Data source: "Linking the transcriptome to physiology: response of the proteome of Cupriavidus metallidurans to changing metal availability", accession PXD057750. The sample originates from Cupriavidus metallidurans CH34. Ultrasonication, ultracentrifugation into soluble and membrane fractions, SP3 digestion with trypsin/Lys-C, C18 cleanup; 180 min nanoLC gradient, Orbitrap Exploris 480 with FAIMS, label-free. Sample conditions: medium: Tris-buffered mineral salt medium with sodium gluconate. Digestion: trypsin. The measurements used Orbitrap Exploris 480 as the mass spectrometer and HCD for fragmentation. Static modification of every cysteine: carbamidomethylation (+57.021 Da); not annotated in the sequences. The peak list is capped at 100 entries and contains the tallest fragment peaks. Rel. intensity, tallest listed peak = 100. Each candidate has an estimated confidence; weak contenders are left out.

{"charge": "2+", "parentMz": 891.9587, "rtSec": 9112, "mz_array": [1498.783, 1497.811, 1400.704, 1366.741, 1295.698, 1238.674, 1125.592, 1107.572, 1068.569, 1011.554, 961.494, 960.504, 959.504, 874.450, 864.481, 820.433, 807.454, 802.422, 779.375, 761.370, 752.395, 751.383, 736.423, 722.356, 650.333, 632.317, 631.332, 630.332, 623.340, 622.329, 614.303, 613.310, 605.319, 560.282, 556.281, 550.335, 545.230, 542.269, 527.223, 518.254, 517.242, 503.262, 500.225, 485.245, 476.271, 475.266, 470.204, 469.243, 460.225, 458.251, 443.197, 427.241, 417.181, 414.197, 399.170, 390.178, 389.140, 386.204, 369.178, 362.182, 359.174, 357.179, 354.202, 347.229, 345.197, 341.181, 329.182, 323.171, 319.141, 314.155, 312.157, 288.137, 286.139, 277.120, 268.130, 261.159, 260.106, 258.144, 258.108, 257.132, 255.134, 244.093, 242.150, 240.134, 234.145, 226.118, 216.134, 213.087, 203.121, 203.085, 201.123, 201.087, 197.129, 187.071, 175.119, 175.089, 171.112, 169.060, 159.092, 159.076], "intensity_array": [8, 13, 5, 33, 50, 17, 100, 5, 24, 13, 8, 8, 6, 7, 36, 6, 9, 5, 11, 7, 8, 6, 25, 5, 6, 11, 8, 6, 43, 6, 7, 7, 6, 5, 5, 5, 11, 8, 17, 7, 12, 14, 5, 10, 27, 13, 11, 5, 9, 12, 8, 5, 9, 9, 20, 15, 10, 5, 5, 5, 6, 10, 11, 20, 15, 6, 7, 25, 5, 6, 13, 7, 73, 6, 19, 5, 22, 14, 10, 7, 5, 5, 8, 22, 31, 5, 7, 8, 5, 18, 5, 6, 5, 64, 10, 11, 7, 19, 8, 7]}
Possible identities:
* EGVMAGIGGFGALFELSK 99%
Chemical formula: C81H127N19O24S; Precursor mass error: +0.4 ppm; Intensity explained: 60%; Cleavages seen: 15 of 17; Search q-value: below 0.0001; Source protein: Phosphoribosylformylglycinamidine cyclo-ligase (purM, Q1LJ92); Species: Cupriavidus metallidurans; Order not shown by the fragments: E1-G2, S17-K18
Annotated peaks: 159.076 (a2) | 169.060 (b2-H2O) | 171.112 (internal-GI) | 175.089 (internal-MA-CO) | 187.071 (b2) | 201.123 (internal-LS) | 203.085 (internal-MA) | 216.134 (y2-H2O) | 234.145 (y2) | 242.150 (internal-AGI) | 258.144 (a3) | 260.106 (internal-MAG) | 261.159 (internal-LF) | 268.130 (b3-H2O) | 277.120 (internal-FE) | 286.139 (b3) | 288.137 (internal-GVM) | 319.141 (internal-GGFG) | 347.229 (y3) | 359.174 (internal-GVMA) | 399.170 (b4-H2O) | 417.181 (b4) | 470.204 (b5-H2O) | 476.271 (y4) | 527.223 (b6-H2O) | 623.340 (y5) | 736.423 (y6) | 807.454 (y7) | 864.481 (y8) | 1011.554 (y9) | 1068.569 (y10) | 1107.572 (y11-H2O) | 1125.592 (y11) | 1238.674 (y12) | 1295.698 (y13) | 1366.741 (y14)